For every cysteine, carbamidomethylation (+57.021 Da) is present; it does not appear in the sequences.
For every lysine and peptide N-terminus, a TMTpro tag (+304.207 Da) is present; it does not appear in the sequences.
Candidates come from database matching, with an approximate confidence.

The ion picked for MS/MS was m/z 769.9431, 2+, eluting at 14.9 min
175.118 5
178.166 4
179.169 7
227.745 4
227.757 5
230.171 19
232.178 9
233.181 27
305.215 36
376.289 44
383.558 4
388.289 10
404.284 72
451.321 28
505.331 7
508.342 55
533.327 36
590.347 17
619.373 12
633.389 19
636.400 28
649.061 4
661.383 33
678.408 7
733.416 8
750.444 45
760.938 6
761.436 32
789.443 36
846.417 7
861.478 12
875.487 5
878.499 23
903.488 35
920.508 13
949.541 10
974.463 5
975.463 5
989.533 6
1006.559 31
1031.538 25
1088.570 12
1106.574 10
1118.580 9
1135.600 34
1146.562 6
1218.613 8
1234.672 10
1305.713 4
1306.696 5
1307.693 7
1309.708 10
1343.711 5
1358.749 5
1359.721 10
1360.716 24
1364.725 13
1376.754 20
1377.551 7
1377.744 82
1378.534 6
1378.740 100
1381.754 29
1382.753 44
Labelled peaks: 404.284 (b1); 508.342 (y2); 750.444 (y4); 376.289 (a1); 305.215 (cleaved tag); 533.327 (b2); 789.443 (b5); 903.488 (b6); 1135.600 (y8); 661.383 (b4); 761.436 (precursor-17(2+)); 1006.559 (y7); 451.321 (y1); 636.400 (y3); 1031.538 (b7); 878.499 (y5); 633.389 (a4); 590.347 (b3); 1088.570 (b8); 619.373 (y3-17); 861.478 (y5-17); 949.541 (y6); 1118.580 (y8-17); 733.416 (y4-17); 505.331 (a2); 989.533 (y7-17); 760.938 (precursor-18(2+)); 875.487 (a6)
First choice: VEGAQNQGK
Probability: 0.99
Molecular formula: C53[13C]14H113N15[15N]4O21
Calculated mass: 1537.8710 Da
Precursor error: +0.5 ppm
Source protein: Ribosome-binding protein 1 (RRBP1, Q9P2E9)
Taxon: Homo sapiens
Observed mass: 1537.872 Da

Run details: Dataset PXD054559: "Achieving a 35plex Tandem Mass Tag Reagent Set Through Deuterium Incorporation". Origin (species): Homo sapiens. Sample details: material: cells. Cleavage enzyme: trypsin. The peptide ions were fragmented by HCD.